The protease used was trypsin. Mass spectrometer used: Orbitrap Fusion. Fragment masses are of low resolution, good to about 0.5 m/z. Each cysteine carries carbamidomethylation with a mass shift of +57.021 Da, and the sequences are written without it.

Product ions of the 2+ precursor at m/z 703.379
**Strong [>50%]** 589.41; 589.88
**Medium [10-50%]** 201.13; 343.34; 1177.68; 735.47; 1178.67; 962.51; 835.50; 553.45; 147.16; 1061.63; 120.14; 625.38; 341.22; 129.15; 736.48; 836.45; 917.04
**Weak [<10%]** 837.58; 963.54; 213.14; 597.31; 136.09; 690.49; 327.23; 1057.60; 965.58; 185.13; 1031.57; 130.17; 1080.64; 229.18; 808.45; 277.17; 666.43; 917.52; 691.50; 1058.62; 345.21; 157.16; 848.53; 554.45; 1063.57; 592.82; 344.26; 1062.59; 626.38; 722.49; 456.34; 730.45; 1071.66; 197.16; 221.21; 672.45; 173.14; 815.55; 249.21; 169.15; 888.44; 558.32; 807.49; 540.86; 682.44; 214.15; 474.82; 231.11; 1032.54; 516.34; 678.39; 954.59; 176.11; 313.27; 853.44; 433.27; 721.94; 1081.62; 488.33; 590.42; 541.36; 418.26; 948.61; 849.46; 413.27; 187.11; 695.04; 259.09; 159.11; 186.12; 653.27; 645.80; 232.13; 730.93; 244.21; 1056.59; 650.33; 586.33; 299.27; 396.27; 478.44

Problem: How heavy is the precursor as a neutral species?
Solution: 1404.743 Da = 2 × (m/z − 1.00728).

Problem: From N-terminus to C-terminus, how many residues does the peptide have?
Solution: It has 12 residues.

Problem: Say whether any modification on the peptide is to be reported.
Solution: No.

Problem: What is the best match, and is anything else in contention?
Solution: DIPDQFHPIPVK, 0.99

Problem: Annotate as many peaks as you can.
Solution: [(120.14, "imm(F)"), (129.15, "y1-H2O"), (147.16, "y1"), (201.13, "a2"), (343.34, "y3"), (413.27, "a4"), (456.34, "y4"), (540.86, "y9(2+)"), (541.36, "a5"), (553.45, "y5"), (554.45, "y5+i"), (589.41, "y10(2+)"), (672.45, "y6-H2O"), (690.49, "y6"), (835.50, "b7-H2O"), (837.58, "y7"), (853.44, "b7"), (948.61, "y8-NH3"), (965.58, "y8"), (1080.64, "y9"), (1081.62, "y9+i"), (1177.68, "y10"), (1178.67, "y10+i")]

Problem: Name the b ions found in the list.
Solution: b7.